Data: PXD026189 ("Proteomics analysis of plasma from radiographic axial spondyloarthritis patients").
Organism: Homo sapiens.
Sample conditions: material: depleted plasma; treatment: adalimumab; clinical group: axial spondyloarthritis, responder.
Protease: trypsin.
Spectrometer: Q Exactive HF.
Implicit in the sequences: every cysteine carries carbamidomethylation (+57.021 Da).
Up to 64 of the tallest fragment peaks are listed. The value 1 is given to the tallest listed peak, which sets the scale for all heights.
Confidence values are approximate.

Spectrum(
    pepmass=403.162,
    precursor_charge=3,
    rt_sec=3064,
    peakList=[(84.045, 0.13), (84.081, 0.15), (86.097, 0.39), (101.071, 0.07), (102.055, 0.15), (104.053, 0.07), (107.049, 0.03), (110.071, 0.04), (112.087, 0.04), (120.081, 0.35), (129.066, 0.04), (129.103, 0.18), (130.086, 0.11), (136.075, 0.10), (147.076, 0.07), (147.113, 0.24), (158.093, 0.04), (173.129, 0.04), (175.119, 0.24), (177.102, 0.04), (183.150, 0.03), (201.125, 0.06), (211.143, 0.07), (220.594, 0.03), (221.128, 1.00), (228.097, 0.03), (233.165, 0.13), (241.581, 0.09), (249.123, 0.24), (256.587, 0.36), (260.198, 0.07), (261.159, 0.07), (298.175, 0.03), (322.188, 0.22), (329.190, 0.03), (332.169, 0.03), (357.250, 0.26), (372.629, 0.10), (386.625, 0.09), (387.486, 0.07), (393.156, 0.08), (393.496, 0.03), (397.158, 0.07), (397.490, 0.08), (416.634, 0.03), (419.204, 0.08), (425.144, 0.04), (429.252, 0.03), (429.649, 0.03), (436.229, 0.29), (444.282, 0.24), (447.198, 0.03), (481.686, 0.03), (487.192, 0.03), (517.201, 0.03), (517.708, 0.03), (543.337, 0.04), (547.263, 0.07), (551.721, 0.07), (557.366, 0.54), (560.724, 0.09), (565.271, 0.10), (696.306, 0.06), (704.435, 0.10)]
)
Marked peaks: 175.119 y1 +R | 322.188 y2 +F | 436.229 y3 +N | 565.271 y4 +E | 696.306 y5 +M | 425.144 y6^2 +D(+37.95) | 481.686 y7^2 +L | 517.201 y8^2 +A | 560.724 y9^2 +S | 158.093 y1-17 | 419.204 y3-17 | 547.263 y4-18 | 416.634 y6-17^2 | 551.721 y9-18^2 | 228.097 b3-18 | 147.076 a2 | 397.158 prec-18^3 | 397.490 prec-17^3 | 84.045 imm(E-18) | 86.097 imm(L/I) | 102.055 imm(E) | 104.053 imm(M) | 112.087 imm(R-17) | 120.081 imm(F)
Candidate: SSALDMENFR plus a calcium ion in place of two protons (+37.947 Da), site not determined - probable
Measured neutral mass: 1206.464 Da